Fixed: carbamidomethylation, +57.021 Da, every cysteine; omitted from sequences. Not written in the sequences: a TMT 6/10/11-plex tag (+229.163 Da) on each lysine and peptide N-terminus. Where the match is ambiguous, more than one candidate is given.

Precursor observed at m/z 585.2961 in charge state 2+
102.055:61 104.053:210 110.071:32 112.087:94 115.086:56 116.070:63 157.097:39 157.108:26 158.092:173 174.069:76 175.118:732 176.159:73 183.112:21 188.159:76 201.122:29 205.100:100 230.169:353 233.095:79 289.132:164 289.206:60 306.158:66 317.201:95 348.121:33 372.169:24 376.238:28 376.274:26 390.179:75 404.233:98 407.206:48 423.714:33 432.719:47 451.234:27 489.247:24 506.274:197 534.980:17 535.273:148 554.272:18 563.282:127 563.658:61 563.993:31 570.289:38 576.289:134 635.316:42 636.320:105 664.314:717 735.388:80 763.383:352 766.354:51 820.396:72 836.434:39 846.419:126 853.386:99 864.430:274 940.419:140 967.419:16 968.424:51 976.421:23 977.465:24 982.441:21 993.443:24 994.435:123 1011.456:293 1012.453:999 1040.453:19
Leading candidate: SSMEVTMR
Probability: 99%
Next best: none close
Modifications: only the fixed ones
Chemical formula: C44[13C]4H85N12[15N]O16S2
Calculated monoisotopic mass: 1168.5783 Da
Mass error: -0.6 ppm
Intensity explained: 65%
From protein: HotDog ACOT-type domain-containing protein (NEMVEDRAFT_v1g181769, A7RTL6)
Taxon: Nematostella vectensis
Precursor neutral mass: 1168.578 Da
Fragment matches:
102.055 61 immonium E
104.053 210 immonium M
110.071 32 ?
112.087 94 immonium R-NH3
115.086 56 ?
116.070 63 ?
157.097 39 ?
157.108 26 y1-H2O
158.092 173 y1-NH3
174.069 76 ?
175.118 732 y1
176.159 73 ?
183.112 21 int VT-H2O
188.159 76 ?
201.122 29 int VT
205.100 100 int TM-CO
230.169 353 cleaved tag
233.095 79 int TM
289.132 164 y2-NH3
289.206 60 a1
306.158 66 y2
317.201 95 b1
348.121 33 int SME
372.169 24 ?
376.238 28 a2
376.274 26 ?
390.179 75 y3-NH3
404.233 98 b2
407.206 48 y3
423.714 33 ?
432.719 47 ?
451.234 27 ?
489.247 24 y4-NH3
506.274 197 y4
534.980 17 ?
535.273 148 b3
554.272 18 ?
563.282 127 ?
563.658 61 ?
563.993 31 ?
570.289 38 ?
576.289 134 prec-H2O++
635.316 42 y5
636.320 105 a4
664.314 717 b4
735.388 80 a5
763.383 352 b5
766.354 51 y6
820.396 72 ?
836.434 39 a6
846.419 126 b6-H2O
853.386 99 y7
864.430 274 b6
940.419 140 ?
967.419 16 ?
968.424 51 ?
976.421 23 ?
977.465 24 b7-H2O
982.441 21 ?
993.443 24 ?
994.435 123 ?
1011.456 293 ?
1012.453 999 ?
1040.453 19 ?

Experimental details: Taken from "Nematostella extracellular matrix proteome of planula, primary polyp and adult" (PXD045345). The sample is from Nematostella vectensis. Recorded for this sample: material: decellularized mesoglea (extracellular matrix). The enzyme used for digestion was trypsin. Note that the instrument was Q Exactive.